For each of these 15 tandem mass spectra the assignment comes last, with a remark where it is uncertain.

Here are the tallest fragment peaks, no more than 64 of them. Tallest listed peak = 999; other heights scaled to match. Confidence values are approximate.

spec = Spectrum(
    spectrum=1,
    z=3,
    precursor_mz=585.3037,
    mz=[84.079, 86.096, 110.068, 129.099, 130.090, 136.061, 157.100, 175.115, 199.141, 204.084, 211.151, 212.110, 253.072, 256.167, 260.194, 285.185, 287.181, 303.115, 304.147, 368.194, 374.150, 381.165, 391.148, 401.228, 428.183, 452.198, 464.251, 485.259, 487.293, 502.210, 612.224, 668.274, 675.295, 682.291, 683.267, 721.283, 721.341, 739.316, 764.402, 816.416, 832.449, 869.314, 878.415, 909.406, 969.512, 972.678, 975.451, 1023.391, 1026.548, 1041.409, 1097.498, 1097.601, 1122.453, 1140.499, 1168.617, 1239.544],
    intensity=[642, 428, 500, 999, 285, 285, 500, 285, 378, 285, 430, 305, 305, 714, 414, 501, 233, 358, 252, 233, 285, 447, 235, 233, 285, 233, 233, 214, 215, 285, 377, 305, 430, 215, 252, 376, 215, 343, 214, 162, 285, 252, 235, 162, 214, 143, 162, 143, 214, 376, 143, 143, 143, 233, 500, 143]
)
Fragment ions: 86.096 Imm-L/I, 130.090 y1-17, 157.100 b2, 256.167 b3, 260.194 y2, 485.259 y9(2+), 832.449 y8, 969.512 y9, 1026.548 y10, 1168.617 y12
Best candidate: GVVVAC(cam)AAGHDADTAVLK, 90%
Molecular formula: C74H124N22O25S | Measured neutral mass: 1752.889 Da | Stretches of unproven order: G1-V2, V4-C6, D11-V16, L17-K18

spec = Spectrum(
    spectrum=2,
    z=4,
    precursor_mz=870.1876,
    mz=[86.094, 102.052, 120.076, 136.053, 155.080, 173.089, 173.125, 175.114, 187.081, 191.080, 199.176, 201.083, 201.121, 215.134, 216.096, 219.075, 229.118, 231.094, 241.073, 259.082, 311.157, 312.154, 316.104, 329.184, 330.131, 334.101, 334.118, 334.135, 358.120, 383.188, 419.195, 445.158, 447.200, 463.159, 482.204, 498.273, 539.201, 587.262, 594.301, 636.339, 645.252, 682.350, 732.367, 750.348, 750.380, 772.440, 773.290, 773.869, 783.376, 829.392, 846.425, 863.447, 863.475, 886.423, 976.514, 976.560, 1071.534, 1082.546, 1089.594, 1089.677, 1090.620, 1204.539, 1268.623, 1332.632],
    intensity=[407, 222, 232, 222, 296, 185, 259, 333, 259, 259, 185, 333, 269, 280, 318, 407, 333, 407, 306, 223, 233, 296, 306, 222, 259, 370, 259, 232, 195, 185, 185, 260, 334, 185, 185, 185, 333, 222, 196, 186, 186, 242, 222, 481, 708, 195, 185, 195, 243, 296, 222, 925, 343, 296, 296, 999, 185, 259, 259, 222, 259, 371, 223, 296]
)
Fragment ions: 86.094 Imm-L/I, 155.080 b2-64, 175.114 y1, 191.080 a2, 219.075 b2, 334.101 b3, 383.188 b4-64, 463.159 int NTC(cam)S, 750.348 y6, 773.869 b14(2+), 783.376 b8-64, 829.392 b8-18, 846.425 y7-17, 863.447 y7, 976.514 y8, 1089.594 y9, 1204.539 b11
Best candidate: M(ox)ADLLDATHGYQLTEVAEEADVLLLNTC(cam)SIR, 60% or anything else, 40%
Measured neutral mass: 3476.721 Da

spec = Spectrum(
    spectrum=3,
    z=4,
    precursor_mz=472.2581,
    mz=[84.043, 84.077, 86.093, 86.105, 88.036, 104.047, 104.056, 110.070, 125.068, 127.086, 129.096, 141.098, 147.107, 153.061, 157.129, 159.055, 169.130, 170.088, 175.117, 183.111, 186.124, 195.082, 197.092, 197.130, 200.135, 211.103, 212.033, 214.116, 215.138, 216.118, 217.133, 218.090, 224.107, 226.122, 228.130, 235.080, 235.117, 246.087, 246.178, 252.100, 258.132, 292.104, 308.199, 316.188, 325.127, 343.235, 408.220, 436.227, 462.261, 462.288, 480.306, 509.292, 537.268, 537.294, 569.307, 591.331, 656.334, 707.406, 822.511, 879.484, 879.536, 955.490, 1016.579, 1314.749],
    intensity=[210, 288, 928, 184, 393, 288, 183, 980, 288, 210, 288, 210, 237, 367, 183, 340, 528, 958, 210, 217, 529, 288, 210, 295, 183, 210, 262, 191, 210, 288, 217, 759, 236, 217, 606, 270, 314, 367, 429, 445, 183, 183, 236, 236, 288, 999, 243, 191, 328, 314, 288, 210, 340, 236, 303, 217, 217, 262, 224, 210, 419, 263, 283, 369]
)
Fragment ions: 104.056 Imm-M, 110.070 Imm-H, 246.087 b2, 246.178 y2, 343.235 y3, 462.288 y4-18, 591.331 y16(3+), 707.406 y13(2+), 1016.579 y9, 1314.749 y12
Best candidate: NMINVALNHGTLQHPVK, 90%
Molecular formula: C82H136N26O23S | Protein match: Small ribosomal subunit protein uS5 (rpsE, A6TEV5) | Residues: 70-86 | Measured neutral mass: 1885.003 Da | Stretches of unproven order: I3-N4, A6-N8, H9-H14, V16-K17

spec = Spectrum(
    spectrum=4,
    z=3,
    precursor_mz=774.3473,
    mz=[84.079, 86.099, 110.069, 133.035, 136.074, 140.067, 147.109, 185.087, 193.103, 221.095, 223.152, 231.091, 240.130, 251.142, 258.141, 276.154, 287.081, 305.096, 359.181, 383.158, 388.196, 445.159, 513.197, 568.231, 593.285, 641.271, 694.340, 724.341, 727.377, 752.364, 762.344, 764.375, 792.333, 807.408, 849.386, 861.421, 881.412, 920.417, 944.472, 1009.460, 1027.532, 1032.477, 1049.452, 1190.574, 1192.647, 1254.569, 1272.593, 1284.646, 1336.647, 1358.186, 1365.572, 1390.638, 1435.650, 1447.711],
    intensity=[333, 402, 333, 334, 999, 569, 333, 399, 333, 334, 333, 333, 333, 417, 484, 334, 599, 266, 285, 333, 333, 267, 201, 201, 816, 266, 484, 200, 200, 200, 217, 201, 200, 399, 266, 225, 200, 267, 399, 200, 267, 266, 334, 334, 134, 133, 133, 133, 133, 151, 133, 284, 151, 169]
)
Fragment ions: 86.099 Imm-L/I, 110.069 Imm-H, 136.074 Imm-Y, 258.141 y2-18, 276.154 y2, 593.285 y5, 792.333 b7-18, 807.408 y7, 944.472 y8, 1049.452 b10-18, 1190.574 y10-64, 1254.569 y10
Best candidate: QTYC(cam)GSIGAEYM(ox)HITSTEEK, 90%
Molecular formula: C97H149N25O37S2 | Measured neutral mass: 2320.020 Da | Stretches of unproven order: Q1-E10, Y11-M12, I14-T15, S16-E18, E19-K20

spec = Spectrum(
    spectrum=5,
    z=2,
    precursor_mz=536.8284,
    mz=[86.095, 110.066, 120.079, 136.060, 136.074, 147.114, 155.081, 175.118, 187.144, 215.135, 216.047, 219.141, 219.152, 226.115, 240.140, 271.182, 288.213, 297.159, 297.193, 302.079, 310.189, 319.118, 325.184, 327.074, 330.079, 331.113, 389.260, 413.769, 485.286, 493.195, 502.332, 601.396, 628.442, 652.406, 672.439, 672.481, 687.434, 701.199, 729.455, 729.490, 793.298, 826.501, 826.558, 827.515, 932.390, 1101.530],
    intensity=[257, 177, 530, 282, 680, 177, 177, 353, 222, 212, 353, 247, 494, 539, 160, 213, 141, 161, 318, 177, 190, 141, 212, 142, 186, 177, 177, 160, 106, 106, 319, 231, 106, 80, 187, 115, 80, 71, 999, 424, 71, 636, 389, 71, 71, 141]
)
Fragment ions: 86.095 Imm-L/I, 120.079 Imm-F, 175.118 y1, 219.152 a2, 271.182 y2-17, 325.184 int VPGA, 502.332 y4, 601.396 y5, 672.439 y6, 729.455 y7, 826.501 y8
Best candidate: FVPGAVLTLR, 98%
Molecular formula: C51H85N13O12 | Measured neutral mass: 1071.642 Da | Stretches of unproven order: F1-V2, L7-L9

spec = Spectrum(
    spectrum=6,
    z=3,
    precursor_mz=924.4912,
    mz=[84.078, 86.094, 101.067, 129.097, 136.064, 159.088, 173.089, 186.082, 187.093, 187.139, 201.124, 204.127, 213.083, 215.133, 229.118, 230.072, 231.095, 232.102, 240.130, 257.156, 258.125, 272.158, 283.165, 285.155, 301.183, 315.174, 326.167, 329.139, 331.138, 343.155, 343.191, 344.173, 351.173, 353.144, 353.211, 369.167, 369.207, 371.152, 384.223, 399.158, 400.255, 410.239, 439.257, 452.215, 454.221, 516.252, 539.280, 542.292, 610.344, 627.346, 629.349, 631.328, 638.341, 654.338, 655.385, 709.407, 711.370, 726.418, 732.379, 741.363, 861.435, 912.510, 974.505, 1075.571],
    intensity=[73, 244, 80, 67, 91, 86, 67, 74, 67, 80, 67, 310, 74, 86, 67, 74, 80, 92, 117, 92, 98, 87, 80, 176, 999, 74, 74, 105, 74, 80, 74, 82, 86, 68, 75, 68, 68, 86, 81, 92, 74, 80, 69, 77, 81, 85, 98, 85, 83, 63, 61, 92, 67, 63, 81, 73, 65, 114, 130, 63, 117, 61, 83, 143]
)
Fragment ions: 86.094 Imm-L/I, 257.156 a3, 285.155 b3, 301.183 y3, 384.223 b4, 400.255 y4, 542.292 b6, 631.328 y6, 638.341 b7-17, 655.385 b7, 726.418 b8, 732.379 y7, 912.510 b9, 974.505 y9
Best candidate: VGQVTGLAWTEVGGDLLTIETAC(cam)VPGK, 90%
Molecular formula: C122H199N31O40S | Measured neutral mass: 2770.452 Da | Stretches of unproven order: V1-Q3, T5-G6, T10-T18, I19-E20, A22-C23, P25-K27

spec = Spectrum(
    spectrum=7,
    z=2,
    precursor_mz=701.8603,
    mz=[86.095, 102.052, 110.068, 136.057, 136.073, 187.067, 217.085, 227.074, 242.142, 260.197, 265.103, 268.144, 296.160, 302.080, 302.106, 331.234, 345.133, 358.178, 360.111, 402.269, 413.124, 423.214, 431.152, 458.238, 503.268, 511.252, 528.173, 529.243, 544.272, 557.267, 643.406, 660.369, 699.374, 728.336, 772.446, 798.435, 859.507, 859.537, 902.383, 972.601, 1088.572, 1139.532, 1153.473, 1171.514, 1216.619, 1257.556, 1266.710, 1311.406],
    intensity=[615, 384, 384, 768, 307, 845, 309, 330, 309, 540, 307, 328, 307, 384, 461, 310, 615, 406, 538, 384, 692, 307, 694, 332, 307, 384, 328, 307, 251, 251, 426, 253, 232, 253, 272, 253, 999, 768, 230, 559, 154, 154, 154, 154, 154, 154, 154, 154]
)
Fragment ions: 86.095 Imm-L/I, 187.067 b2, 260.197 y2, 331.234 y3, 402.269 y4, 413.124 b4-18, 643.406 y6, 772.446 y7, 1216.619 y11
Best candidate: ADDEISEQLAALK, 99%
Molecular formula: C59H99N15O24 | Measured neutral mass: 1401.706 Da | Stretches of unproven order: A1-D2, D3-S6, Q8-L9, L12-K13

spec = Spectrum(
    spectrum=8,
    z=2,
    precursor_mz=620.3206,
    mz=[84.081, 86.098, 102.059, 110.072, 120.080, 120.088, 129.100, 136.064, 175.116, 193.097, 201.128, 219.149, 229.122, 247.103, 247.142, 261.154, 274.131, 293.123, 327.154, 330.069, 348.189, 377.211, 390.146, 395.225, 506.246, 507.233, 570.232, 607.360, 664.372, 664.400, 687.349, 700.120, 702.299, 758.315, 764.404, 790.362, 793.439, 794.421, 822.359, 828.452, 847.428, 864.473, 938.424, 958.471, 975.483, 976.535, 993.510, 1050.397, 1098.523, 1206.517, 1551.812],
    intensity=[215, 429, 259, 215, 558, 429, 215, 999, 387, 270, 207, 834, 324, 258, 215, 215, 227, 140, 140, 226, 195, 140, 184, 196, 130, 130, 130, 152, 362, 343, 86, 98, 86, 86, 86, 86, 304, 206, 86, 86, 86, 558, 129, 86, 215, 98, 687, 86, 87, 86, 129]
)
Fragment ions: 120.080 Imm-F, 175.116 y1, 219.149 a2, 247.142 b2, 348.189 a3, 607.360 y5, 664.372 y6, 847.428 y8-17, 864.473 y8, 975.483 y9-18, 993.510 y9
Best candidate: FVEAEGFSVVR, 99%
Molecular formula: C57H86N14O17 | Measured neutral mass: 1238.627 Da | Stretches of unproven order: F1-V2, A4-E5, F7-V10

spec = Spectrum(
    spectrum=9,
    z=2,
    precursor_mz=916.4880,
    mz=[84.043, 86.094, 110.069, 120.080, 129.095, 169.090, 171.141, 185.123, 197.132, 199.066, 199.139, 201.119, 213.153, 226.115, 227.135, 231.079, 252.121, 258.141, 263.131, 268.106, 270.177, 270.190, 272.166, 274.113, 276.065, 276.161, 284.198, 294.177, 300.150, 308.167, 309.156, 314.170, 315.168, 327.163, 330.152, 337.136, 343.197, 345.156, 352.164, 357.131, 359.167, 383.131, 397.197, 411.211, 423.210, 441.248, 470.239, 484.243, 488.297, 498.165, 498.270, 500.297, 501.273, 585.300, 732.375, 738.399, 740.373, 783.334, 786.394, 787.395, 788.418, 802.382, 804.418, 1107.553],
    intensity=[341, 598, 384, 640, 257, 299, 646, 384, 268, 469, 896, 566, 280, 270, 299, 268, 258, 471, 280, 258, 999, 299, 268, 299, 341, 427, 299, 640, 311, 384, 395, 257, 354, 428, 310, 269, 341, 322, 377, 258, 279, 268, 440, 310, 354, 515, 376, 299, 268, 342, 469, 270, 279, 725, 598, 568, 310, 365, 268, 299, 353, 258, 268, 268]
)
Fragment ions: 84.043 Imm-E-18, 86.094 Imm-L/I, 120.080 Imm-F, 270.177 b3, 284.198 int VAL, 294.177 y2, 314.170 int ALE, 352.164 int GFF, 441.248 y3, 498.270 y4, 585.300 y5, 732.375 y6, 786.394 y7-17
Best candidate: VVALETLDSTAFSGFFK, 90%
Molecular formula: C86H130N18O26 | Measured neutral mass: 1830.961 Da | Stretches of unproven order: V1-A3, L4-A11, F16-K17

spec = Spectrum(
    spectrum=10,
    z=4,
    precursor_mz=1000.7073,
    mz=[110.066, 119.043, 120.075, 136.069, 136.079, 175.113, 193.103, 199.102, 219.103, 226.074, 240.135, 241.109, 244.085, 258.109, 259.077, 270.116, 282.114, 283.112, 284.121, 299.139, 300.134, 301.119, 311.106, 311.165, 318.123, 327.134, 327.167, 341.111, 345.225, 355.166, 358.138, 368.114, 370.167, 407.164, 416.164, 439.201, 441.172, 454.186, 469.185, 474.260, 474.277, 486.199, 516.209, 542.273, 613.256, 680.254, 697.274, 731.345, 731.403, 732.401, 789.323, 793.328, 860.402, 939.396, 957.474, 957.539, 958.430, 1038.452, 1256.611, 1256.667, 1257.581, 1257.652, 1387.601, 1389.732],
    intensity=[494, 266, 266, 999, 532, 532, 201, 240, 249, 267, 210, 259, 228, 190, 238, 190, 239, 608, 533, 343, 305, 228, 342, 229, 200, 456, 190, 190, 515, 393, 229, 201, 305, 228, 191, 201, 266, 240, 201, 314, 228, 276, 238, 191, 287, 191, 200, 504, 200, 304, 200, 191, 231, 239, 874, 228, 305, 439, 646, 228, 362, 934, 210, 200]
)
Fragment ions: 283.112 a2, 311.106 b2, 345.225 y3, 474.260 y4, 860.402 y8, 957.474 y9, 1256.611 y12
Best candidate: M(ox)YGEAQENVYYYITTLNENYHMPAMPEGAEEGIR, 40% or MYGEAQENVYYYITTLNENYHM(ox)PAMPEGAEEGIR, 20% or anything else, 40%
Measured neutral mass: 3998.800 Da

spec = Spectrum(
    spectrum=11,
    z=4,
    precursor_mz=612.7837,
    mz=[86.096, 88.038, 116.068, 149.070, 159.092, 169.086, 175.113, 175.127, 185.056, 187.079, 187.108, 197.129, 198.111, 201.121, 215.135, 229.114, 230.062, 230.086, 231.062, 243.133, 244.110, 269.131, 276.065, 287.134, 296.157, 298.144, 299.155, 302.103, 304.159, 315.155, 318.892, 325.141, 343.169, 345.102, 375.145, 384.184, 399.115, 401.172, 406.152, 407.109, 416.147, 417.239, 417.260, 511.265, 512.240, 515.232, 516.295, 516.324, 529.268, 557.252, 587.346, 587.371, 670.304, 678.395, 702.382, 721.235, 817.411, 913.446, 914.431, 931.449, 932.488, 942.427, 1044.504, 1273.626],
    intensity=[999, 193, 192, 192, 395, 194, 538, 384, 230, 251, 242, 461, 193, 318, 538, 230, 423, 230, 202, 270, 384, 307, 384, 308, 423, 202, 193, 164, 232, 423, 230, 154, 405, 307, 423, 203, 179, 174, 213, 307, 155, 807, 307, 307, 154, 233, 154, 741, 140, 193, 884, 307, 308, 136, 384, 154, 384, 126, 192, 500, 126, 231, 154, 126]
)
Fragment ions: 86.096 Imm-L/I, 88.038 Imm-D, 159.092 Imm-W, 243.133 b2, 287.134 y2-17, 296.157 b3-18, 304.159 y2, 345.102 int NDD, 417.239 y3, 516.324 y4, 587.346 y5, 670.304 b6-18, 702.382 y6, 817.411 y7, 913.446 y8-18, 914.431 y8-17, 931.449 y8, 1273.626 y11
Best candidate: ELAGWMC(cam)DVLDNINDDAVIER, 90%
Molecular formula: C103H162N28O37S2 | Protein match: Serine hydroxymethyltransferase (glyA, A6TCG5) | Residues: 381-401 | Measured neutral mass: 2447.106 Da | Stretches of unproven order: E1-L2, A3-L10, D11-I13, E20-R21

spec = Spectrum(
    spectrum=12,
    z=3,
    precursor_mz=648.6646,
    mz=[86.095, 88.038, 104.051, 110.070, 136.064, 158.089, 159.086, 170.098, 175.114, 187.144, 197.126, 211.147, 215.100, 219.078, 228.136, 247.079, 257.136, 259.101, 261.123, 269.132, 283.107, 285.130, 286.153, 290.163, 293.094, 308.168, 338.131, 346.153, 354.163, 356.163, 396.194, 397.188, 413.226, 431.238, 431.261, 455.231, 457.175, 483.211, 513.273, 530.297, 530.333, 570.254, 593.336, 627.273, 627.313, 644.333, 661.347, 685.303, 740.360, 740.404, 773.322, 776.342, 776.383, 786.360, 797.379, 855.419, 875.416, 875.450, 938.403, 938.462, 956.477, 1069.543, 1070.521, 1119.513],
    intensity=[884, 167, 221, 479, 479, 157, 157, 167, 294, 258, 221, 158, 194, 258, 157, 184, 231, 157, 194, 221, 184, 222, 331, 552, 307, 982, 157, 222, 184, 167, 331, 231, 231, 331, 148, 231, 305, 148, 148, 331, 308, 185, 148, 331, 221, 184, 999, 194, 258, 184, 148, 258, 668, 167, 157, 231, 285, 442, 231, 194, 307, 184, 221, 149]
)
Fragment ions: 86.095 Imm-L/I, 88.038 Imm-D, 104.051 Imm-M, 110.070 Imm-H, 286.153 y2-17, 290.163 b3-18, 308.168 b3, 413.226 y3-18, 431.238 y3, 513.273 y4-17, 530.297 y4, 661.347 y5, 740.360 b7, 776.383 y6, 875.450 y7, 1069.543 b10
Best candidate: GLHFGDIDTLVDMVQQR, 90%
Molecular formula: C84H134N24O27S | Measured neutral mass: 1942.972 Da | Stretches of unproven order: G1-H3, F4-I7, D8-L10, Q15-R17

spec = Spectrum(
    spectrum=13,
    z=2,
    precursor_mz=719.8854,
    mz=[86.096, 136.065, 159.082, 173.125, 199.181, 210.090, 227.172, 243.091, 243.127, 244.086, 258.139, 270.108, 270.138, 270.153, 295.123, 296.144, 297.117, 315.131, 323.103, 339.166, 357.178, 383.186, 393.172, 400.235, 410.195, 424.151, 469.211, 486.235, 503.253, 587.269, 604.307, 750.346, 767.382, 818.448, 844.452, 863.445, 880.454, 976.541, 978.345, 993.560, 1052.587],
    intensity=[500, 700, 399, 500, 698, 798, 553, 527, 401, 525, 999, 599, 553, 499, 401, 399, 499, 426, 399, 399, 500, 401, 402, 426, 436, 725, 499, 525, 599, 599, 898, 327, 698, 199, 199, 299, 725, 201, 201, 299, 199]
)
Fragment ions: 86.096 Imm-L/I, 315.131 b4-18, 486.235 y4-17, 503.253 y4, 587.269 y5-17, 604.307 y5, 750.346 y6-17, 767.382 y6, 880.454 y7
Best candidate: ASSSLLLYTNNQK, 90%
Molecular formula: C62H103N17O22 | Measured neutral mass: 1437.756 Da | Stretches of unproven order: A1-L6, N10-K13

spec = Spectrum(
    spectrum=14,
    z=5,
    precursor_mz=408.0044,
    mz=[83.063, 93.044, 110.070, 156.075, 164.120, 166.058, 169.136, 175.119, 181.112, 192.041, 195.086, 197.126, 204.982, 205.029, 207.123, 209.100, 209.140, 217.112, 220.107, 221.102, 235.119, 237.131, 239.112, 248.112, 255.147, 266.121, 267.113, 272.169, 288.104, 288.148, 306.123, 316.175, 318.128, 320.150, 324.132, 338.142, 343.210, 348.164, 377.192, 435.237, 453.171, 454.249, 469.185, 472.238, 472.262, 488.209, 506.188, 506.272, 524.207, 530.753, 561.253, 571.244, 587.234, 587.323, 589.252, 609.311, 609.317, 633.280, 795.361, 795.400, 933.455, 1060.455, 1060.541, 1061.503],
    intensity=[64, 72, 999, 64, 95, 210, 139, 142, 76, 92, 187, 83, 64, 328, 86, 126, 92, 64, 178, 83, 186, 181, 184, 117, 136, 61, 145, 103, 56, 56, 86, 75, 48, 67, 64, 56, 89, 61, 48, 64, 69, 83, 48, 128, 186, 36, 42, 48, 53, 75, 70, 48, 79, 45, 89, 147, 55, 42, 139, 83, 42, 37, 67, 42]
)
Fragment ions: 110.070 Imm-H, 175.119 y1, 209.140 a2, 237.131 b2, 255.147 y2-17, 272.169 y2, 316.175 b3-18, 324.132 int HGE, 343.210 y3, 435.237 int HPVT, 453.171 int GEHE, 454.249 y4-18, 506.272 int PVTHA, 530.753 y10(2+), 609.311 y5, 795.361 y7
Best candidate: VHPVTHAPHGAHGEHEAPR, 90%
Molecular formula: C88H130N32O25 | Protein match: Cell division protein ZipA (zipA, A6TC48) | Residues: 68-86 | Measured neutral mass: 2034.986 Da | Stretches of unproven order: V1-H2, P3-H9, G10-H12, G13-E14, H15-E16

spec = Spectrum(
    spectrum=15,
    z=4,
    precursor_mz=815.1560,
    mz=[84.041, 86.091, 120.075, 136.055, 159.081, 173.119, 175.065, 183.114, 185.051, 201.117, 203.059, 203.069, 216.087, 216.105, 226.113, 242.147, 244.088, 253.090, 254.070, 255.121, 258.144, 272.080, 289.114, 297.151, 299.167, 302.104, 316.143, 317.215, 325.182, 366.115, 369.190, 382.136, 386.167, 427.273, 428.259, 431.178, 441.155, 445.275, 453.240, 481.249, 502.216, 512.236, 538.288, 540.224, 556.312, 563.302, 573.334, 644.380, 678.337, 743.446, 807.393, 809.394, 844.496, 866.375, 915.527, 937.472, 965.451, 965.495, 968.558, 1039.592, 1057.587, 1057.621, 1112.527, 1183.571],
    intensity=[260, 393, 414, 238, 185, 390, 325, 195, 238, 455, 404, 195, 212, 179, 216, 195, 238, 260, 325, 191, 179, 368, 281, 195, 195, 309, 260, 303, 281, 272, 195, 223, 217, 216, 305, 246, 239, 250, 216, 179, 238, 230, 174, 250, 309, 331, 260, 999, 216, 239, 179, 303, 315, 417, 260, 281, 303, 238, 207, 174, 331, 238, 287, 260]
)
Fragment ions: 203.069 b2, 258.144 int GTV, 317.215 y3, 431.178 int SLDD, 441.155 int HDMG, 445.275 y4, 556.312 y5-17, 573.334 y5, 644.380 y6, 743.446 y7, 844.496 y8, 915.527 y9, 968.558 y10-18, 1039.592 y11-18, 1057.587 y11
Best candidate: DSSQPAGTVHDMGVFASLDDAVAAATVAQQGLK, 90%
Molecular formula: C138H221N39O50S | Measured neutral mass: 3256.595 Da | Stretches of unproven order: D1-S2, S3-V22, G31-K33

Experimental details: The material is from Klebsiella pneumoniae. Phosphoproteomics of bacteria using a phosphopeptide enrichment protocol designed to identify over 1000 phosphopeptides from a single bacterial sample, used to define serine/threonine phosphorylation motifs. Proteolytic enzyme: trypsin. Spectrometer: TripleTOF 5600.